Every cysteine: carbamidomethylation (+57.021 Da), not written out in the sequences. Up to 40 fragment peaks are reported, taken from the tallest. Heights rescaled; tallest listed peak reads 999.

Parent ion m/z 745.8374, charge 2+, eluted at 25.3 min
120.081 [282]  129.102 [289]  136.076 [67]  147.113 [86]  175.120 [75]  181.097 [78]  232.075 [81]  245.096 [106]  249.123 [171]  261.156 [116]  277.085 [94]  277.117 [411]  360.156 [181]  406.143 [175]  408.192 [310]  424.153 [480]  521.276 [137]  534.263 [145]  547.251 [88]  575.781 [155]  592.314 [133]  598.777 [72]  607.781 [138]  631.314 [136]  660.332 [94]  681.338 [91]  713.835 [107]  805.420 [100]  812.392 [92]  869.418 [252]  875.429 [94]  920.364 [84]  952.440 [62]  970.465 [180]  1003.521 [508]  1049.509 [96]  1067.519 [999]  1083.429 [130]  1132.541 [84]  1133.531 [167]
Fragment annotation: imm. F 120.081, y1-18 129.102, imm. Y 136.076, y1 147.113, int M[+15.9949]P 245.096, a2 249.123, y2 261.156, int EM[+15.9949] 277.085, b2 277.117, b3-64 360.156, b3-18 406.143, y3 408.192, b3 424.153, y4 521.276, y10^2+ 534.263, int PTGGYA 547.251, y11-64^2+ 575.781, y5 592.314, y11-18^2+ 598.777, y11^2+ 607.781, precursor-64^2+ 713.835, y8-64 805.420, y7 812.392, y8 869.418, y9 970.465, y10-64 1003.521, y10-18 1049.509, y10 1067.519
First choice: FEM[+15.9949]PTGGYAIM[+15.9949]NK (prob. 0.99)
Elemental formula: C65H99N15O21S2; Theoretical neutral mass: 1489.6581 Da; Intensity explained: 84%; Backbone bonds with an ion: 10 of 12; Measured neutral mass: 1489.660 Da; Residues whose order the peaks leave open: F1-E2, G7-Y8

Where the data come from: The peptides come from proteins digested with trypsin. Fragmentation | HCD.